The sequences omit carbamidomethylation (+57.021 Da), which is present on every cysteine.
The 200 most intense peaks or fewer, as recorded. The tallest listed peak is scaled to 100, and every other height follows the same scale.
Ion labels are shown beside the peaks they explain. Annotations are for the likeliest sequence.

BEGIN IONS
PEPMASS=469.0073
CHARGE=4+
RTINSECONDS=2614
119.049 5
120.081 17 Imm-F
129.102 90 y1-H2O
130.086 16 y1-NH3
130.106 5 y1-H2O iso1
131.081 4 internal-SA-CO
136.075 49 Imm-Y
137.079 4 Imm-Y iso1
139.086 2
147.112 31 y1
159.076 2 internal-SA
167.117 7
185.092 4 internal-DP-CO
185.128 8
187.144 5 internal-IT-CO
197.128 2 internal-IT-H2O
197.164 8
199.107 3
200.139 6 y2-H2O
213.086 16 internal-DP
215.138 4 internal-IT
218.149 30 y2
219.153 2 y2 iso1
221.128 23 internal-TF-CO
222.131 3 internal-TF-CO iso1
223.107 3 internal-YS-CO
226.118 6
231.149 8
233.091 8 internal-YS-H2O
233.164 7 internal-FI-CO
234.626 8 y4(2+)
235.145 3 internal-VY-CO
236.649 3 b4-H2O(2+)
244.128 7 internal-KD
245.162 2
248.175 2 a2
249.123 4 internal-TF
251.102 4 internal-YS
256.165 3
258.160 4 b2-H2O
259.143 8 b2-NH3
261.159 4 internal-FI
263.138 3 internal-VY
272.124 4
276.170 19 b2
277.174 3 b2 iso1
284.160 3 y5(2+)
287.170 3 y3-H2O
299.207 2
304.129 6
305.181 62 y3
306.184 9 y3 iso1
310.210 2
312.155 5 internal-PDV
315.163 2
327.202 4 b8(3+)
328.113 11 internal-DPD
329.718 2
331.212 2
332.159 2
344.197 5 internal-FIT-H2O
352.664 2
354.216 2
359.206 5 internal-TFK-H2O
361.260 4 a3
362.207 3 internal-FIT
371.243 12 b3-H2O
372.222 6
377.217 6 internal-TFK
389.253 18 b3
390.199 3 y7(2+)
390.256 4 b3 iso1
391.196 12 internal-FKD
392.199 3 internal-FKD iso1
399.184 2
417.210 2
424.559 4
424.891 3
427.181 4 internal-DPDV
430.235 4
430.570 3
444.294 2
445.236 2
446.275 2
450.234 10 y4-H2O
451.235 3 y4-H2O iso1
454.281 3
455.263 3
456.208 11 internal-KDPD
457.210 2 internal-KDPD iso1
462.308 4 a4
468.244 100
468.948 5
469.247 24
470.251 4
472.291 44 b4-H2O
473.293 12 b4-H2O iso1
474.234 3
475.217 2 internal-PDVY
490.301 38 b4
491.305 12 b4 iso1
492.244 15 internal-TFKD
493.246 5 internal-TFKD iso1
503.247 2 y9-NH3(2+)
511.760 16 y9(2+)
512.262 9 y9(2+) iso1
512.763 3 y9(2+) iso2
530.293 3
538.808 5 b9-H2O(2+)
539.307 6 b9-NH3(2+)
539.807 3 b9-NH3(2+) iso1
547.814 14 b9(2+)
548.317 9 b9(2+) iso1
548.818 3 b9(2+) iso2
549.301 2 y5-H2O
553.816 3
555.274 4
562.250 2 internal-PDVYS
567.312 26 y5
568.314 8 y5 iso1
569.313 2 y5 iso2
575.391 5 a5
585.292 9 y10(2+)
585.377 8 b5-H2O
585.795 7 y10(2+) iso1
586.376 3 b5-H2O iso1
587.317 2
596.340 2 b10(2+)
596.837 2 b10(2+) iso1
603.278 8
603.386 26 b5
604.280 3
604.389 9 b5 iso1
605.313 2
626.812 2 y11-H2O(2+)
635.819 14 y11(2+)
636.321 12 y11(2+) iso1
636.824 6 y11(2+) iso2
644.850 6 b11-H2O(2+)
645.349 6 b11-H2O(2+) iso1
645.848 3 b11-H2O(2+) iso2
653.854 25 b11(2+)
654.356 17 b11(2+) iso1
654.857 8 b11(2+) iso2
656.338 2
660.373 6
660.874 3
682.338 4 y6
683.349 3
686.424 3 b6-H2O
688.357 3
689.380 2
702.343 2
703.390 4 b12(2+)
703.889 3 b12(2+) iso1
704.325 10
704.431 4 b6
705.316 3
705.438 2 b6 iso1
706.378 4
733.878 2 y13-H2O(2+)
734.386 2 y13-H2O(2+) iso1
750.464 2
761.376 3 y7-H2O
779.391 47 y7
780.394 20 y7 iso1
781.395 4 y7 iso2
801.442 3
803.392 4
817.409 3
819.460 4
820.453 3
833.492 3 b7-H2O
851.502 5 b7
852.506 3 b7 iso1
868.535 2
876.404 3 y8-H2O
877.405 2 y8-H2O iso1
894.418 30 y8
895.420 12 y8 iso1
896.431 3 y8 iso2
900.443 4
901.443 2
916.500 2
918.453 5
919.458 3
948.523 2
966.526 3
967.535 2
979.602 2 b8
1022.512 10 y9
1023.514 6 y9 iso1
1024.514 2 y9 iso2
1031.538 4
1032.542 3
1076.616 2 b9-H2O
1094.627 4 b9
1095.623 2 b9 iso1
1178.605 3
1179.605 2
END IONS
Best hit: KFITLTFKDPDVYSAK (very strong)
Calculated monoisotopic mass: 1872.0033 Da | Mass error: -1.7 ppm | Bond coverage: 14 of 15 | Protein match: Carbohydrate sulfotransferase 10 (CHST10, O43529) | Position in protein: 23-38 | Neutral mass: 1872.000 Da | Order taken from the database: K1-F2

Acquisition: The sample was sourced from Homo sapiens. How were the ions fragmented? By HCD.